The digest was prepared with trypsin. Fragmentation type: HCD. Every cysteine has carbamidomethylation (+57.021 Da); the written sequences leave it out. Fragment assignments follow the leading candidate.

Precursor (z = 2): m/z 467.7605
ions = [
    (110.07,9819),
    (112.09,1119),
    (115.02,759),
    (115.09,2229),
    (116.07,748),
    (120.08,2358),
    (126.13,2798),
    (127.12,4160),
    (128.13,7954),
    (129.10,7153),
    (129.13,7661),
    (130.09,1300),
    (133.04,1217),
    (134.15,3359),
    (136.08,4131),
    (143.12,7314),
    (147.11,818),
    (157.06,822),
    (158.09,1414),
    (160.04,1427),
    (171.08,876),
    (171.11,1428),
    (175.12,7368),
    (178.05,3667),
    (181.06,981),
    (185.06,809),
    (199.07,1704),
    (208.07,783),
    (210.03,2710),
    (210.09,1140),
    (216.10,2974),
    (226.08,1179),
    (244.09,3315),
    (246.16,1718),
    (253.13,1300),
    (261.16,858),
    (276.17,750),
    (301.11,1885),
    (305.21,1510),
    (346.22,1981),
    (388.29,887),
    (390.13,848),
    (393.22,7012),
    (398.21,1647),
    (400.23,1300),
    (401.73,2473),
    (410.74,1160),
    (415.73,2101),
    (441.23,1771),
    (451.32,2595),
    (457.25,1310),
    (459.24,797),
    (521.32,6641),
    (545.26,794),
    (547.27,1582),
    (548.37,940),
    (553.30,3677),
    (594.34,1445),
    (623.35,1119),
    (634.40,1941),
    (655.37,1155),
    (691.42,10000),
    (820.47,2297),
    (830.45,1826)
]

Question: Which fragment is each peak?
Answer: y1 +R 175.12 | y2 +A 246.16 | y3 +F 393.22 | y4 +K 521.32 | y4++ 261.16 | y5 +L 634.40 | y6 +G 691.42 | y6++ 346.22 | y7 +E 820.47 | y7++ 410.74 | b2 +NE 244.09 | b3 +G 301.11 | y1-NH3 158.09 | y7-H2O++ 401.73 | b2-H2O 226.08 | a2 216.10 | precursor-NH3++ 459.24 | imm R-NH3 112.09 | imm F 120.08

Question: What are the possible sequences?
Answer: NEGLKFAR
Est. probability: 0.99
Competing matches: nothing close

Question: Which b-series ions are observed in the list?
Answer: b2 and b3.

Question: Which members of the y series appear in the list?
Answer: y1, y2, y3, y4, y5, y6 and y7.

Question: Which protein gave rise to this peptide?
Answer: Ras-related protein Rab-18 (Rab18, P35293, Mus musculus), residues 134 to 141.

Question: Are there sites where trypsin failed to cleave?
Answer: 1 left uncut: after K5.